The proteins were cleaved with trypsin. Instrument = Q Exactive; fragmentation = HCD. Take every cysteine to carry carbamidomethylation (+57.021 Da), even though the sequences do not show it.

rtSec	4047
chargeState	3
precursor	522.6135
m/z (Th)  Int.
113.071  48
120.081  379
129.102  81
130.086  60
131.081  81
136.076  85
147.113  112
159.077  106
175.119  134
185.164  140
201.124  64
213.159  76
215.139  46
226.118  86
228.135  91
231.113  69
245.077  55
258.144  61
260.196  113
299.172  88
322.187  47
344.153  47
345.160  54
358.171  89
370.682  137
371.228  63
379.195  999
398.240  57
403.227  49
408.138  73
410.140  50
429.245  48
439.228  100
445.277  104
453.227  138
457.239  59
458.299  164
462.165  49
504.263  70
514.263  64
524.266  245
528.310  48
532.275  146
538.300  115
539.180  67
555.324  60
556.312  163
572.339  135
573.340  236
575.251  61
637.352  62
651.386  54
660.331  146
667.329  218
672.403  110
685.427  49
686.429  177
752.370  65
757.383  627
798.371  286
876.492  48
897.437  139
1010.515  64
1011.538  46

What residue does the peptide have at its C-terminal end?
K, that is, lysine.

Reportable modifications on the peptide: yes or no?
No reportable modification.

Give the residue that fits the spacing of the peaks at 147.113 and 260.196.
A difference of 113.083 is observed; it matches leucine or isoleucine (L/I), residue mass 113.084.

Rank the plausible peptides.
GTGGAIVLVMYDEIK
Certainty: confident, 99%

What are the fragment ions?
ion	m/z
y1-H2O	129.102
y1-NH3	130.086
a2	131.081
immonium Y	136.076
y1	147.113
b2	159.077
y2	260.196
internal GGAI	299.172
b5	344.153
y3-H2O	371.228
internal YDE	408.138
internal MYD	410.140
a6	429.245
b6-H2O	439.228
b6	457.239
y4	504.263
a7	528.310
b7-H2O	538.300
internal MYDE	539.180
b7	556.312
b8-H2O	651.386
y5	667.329
y6	798.371
y7	897.437
y8	1010.515

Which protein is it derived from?
ADP/ATP translocase (PSYICH_LOCUS1589, A0A9P0G7R3), residues 282 to 296.

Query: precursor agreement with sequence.
By calculation the m/z is 522.6130, which means an error of +1.0 ppm.